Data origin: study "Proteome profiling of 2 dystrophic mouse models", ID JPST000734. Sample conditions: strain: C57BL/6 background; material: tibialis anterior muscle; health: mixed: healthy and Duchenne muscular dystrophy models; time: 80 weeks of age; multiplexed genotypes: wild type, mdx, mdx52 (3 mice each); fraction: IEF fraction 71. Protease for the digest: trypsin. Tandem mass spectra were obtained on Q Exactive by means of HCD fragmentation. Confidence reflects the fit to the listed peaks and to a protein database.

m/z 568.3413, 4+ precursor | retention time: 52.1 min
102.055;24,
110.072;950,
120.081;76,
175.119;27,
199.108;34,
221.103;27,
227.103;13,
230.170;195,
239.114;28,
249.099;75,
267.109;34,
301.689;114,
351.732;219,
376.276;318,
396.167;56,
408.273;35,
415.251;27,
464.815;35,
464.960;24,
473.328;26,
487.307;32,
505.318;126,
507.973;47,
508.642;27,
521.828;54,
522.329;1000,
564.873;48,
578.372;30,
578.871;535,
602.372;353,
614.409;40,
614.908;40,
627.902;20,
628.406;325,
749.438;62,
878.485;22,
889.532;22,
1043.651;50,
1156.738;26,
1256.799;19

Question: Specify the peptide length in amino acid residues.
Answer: It contains 13 residues.

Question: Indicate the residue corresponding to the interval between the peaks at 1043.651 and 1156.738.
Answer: The gap amounts to 113.087; the matching residue is leucine or isoleucine (L/I) at residue mass 113.084.

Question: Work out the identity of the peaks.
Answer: 102.055 is imm(E) | 110.072 is imm(H) | 120.081 is imm(F) | 199.108 is internal PE-CO | 227.103 is internal PE | 230.170 is whole tag | 239.114 is internal HE-CO | 249.099 is internal HE-H2O | 267.109 is internal HE | 301.689 is y3²⁺ | 351.732 is b2²⁺ | 376.276 is y1 | 408.273 is b3²⁺ | 464.815 is b4²⁺ | 464.960 is b8³⁺ | 487.307 is y2-H2O | 505.318 is y2 | 507.973 is b9³⁺ | 522.329 is b5²⁺ | 578.871 is b6²⁺ | 602.372 is y3 | 628.406 is b7²⁺ | 749.438 is y4 | 878.485 is y5 | 1043.651 is b5 | 1156.738 is b6

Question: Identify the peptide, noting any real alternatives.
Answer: {"[TMT6plex]-K[TMT6plex]DILDLVHEFPEK[TMT6plex]": "99%"}

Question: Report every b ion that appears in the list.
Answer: b2, b3, b4, b5, b6, b7, b8 and b9.

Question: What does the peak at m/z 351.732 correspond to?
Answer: It is b2²⁺ at m/z 351.732: the first 2 residues (KD), charge 2+.

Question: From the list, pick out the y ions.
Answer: y1, y2, y3, y4 and y5.